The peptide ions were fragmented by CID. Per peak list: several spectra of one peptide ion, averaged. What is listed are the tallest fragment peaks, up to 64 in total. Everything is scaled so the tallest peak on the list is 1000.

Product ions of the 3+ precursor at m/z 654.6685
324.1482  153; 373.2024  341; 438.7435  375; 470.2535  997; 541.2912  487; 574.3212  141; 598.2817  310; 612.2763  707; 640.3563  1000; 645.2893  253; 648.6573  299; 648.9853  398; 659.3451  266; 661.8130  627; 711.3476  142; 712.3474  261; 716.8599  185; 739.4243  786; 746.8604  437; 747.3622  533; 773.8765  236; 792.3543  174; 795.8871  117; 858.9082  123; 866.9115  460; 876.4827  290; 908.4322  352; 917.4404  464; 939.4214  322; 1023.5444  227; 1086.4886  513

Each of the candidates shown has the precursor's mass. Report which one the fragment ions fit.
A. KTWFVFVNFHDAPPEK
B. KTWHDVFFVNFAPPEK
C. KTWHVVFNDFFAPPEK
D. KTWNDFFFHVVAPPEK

(D)

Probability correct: 99%
Peak assignments: 324.1482 int PPE | 373.2024 y3 | 438.7435 y8++ | 470.2535 y4 | 541.2912 y5 | 612.2763 b9++ | 640.3563 y6 | 645.2893 b5 | 648.6573 precursor-H2O+++ | 648.9853 precursor-NH3+++ | 659.3451 y11++ | 661.8130 b10++ | 711.3476 b11++ | 716.8599 y12++ | 739.4243 y7 | 746.8604 b12++ | 747.3622 b12++ isotope | 773.8765 y13++ | 792.3543 b6 | 866.9115 y14++ | 876.4827 y8 | 908.4322 b15++ | 917.4404 y15++ | 939.4214 b7 | 1023.5444 y9 | 1086.4886 b8